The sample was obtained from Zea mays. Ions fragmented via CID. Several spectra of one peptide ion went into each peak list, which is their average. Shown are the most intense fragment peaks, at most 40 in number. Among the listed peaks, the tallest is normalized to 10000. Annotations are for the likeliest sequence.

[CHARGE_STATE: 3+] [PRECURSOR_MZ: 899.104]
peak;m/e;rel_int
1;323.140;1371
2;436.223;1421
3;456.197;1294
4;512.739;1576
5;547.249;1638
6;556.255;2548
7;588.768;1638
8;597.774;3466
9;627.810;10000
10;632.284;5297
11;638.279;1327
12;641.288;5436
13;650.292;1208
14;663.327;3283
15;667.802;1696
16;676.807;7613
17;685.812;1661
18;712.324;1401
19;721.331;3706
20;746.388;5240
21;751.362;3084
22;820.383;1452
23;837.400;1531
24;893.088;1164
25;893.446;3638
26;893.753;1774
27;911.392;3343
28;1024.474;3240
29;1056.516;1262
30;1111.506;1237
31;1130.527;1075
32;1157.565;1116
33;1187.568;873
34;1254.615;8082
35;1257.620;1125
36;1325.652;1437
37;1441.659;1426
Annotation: 323.140 (b3); 436.223 (b4); 456.197 (b8^2); 512.739 (b9^2); 547.249 (b10-H2O^2); 556.255 (b10^2); 597.774 (b11-H2O^2); 627.810 (y10^2); 638.279 (b6); 641.288 (b12-H2O^2); 650.292 (b12^2); 663.327 (y11^2); 676.807 (b13-H2O^2); 685.812 (b13^2); 712.324 (b14-H2O^2); 721.331 (b14^2); 746.388 (y6); 751.362 (b7); 820.383 (b16^2); 837.400 (y22^3); 893.088 (parent-H2O^3); 893.446 (y7); 911.392 (b8); 1024.474 (b9); 1056.516 (y8); 1111.506 (b10); 1130.527 (y20^2); 1157.565 (y9); 1254.615 (y10); 1325.652 (y11); 1441.659 (b14)
Peptide candidates:
- NAHLSDIC(+57.02)ISTSAAPTYFPAHFFK (prob. 99%)
PTMs: carbamidomethylation on C8; Formula: C124H179N31O35S